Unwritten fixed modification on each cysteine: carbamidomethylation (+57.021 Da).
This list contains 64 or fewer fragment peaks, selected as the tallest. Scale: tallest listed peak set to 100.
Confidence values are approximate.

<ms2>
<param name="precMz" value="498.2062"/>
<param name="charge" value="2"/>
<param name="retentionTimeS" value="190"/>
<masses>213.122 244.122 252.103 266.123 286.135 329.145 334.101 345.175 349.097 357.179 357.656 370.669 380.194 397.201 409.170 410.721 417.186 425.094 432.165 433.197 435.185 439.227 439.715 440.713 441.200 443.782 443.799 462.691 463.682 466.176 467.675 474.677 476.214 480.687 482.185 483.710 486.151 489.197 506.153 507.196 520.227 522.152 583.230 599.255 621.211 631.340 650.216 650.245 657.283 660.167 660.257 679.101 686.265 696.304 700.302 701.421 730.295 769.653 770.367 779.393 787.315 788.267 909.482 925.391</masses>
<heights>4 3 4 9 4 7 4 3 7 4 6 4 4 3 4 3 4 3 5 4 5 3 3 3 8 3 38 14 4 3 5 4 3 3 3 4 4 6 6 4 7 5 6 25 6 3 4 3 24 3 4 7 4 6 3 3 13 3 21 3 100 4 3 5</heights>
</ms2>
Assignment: AHGMCYTR
Estimated probability: 99%
Molecular formula: C40H62N14O12S2
Error: -13.5 ppm
Explained intensity: 36%
Bond coverage: 5 of 7
Observed mass: 994.398 Da
Fragment assignments: 439.227 -> y3; 599.255 -> y4; 730.295 -> y5; 787.315 -> y6; 462.691 -> y7++; 266.123 -> b3; 349.097 -> internal-GMC; 486.151 -> internal-HGMC

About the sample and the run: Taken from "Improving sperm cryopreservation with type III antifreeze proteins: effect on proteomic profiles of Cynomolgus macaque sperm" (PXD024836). Recorded for this sample: organism: Macaca fascicularis; material: sperm. The proteins had been digested by trypsin. The mass spectrometer was timsTOF Pro.